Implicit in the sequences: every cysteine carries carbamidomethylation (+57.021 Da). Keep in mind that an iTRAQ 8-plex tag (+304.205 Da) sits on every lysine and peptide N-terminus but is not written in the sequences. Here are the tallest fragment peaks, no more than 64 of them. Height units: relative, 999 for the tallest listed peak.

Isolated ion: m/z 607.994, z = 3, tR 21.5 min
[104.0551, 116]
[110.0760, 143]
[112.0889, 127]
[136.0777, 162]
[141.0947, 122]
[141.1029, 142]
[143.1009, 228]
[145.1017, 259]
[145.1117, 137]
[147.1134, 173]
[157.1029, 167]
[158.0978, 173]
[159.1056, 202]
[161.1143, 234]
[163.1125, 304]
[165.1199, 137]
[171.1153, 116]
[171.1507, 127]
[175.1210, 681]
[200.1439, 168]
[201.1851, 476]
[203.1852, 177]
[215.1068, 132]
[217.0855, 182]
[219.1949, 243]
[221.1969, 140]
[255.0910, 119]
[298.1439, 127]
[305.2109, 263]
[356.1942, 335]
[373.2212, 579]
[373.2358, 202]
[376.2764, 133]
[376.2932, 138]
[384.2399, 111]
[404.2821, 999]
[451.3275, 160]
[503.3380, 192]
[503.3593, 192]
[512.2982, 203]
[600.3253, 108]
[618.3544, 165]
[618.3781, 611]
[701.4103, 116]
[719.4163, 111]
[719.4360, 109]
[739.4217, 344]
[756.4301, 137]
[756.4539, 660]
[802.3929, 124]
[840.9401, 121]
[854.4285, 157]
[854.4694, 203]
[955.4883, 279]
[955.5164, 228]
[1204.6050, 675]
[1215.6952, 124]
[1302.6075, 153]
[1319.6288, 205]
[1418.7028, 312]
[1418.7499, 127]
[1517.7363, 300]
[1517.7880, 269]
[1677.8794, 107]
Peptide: VVDTMTDNLRPTR
Posterior probability: 0.99
Molecular formula: C69[13C]7H132N23[15N]O25S
Explained intensity: 47%
Bond coverage: 7 of 12
Peak assignments: 104.0551: immonium M, 175.1210: y1, 305.2109: tag ion, 356.1942: y3-NH3, 373.2212: y3, 376.2932: a1, 404.2821: b1, 503.3593: b2, 512.2982: y4-NH3, 618.3781: b3, 701.4103: b4-H2O, 719.4163: b4, 739.4217: y6-NH3, 756.4539: y6, 955.4883: y8-NH3, 1204.6050: y10, 1302.6075: y11-NH3, 1319.6288: y11, 1418.7028: y12

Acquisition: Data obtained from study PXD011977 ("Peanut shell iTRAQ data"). The sample derives from Arachis hypogaea. Conditions of this sample: run type: fraction series; material: shell; extract: high-pH reversed-phase peptide fraction; itraq channels: mixed treatment conditions. Digestion was done with trypsin. Mass spectrometer used: TripleTOF 5600.